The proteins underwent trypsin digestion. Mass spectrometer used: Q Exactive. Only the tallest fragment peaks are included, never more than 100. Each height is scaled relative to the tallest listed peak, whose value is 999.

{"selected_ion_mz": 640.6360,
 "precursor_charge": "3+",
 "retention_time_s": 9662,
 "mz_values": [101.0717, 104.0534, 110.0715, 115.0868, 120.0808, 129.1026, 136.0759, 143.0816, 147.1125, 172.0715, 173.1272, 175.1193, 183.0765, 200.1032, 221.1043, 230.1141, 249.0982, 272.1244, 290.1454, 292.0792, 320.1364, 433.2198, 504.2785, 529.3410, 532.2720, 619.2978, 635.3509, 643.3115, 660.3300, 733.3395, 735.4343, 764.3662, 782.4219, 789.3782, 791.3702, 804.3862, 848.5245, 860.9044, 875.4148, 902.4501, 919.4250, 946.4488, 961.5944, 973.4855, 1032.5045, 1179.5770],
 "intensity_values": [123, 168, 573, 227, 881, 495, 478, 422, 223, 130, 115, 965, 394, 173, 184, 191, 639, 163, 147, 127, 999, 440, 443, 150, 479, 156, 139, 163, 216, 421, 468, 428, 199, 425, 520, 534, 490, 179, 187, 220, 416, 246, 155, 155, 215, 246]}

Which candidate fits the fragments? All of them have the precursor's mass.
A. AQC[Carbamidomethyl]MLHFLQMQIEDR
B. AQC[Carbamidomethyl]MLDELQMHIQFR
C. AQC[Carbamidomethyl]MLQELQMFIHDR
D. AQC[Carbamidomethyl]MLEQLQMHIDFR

The answer is AQC[Carbamidomethyl]MLHFLQMQIEDR, option A. Number of matched b and y ions: 10 for A, 3 for B, 5 for C and 4 for D.

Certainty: 99%
Peaks accounted for: 175.1193 y1 | 290.1454 y2 | 532.2720 y4 | 660.3300 y5 | 791.3702 y6 | 919.4250 y7 | 1032.5045 y8 | 1179.5770 y9 | 860.9044 y13(2+) | 200.1032 b2 | 643.3115 y5-17 | 183.0765 b2-17 | 101.0717 Q immonium | 104.0534 M immonium | 110.0715 H immonium | 120.0808 F immonium